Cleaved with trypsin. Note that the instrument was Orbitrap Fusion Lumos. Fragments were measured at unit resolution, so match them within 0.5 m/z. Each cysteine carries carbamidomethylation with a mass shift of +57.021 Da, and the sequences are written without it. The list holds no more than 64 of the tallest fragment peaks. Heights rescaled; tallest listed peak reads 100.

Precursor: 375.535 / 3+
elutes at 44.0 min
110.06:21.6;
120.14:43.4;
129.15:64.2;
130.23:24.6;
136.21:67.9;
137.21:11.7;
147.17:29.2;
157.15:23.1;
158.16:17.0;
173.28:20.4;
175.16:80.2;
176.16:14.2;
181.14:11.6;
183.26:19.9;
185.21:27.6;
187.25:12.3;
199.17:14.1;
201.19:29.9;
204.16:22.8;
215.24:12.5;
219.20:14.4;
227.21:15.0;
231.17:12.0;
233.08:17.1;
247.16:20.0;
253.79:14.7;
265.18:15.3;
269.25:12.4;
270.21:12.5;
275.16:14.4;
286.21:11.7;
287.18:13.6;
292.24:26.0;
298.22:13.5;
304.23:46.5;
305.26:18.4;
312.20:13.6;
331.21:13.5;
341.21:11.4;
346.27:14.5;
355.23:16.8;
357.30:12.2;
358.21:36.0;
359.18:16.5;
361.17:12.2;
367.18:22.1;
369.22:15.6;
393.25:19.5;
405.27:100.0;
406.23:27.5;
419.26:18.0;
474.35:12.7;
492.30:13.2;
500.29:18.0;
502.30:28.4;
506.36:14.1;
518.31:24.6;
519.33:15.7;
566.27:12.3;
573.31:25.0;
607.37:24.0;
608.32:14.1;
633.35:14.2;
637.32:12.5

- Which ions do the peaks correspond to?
  y1 +R 175.16
y2 +E 304.23
y3 +T 405.27
y4 +L 518.31
y5 +D 633.35
b2 +KY 292.24
b3 +T 393.25
b4 +V 492.30
b5 +D 607.37
y1-H2O 157.15
y2-H2O 286.21
y2-NH3 287.18
b2-NH3 275.16
Imm-Y 136.21
y3 iso1 406.23

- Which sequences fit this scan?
  1. KYTVDLTER	0.99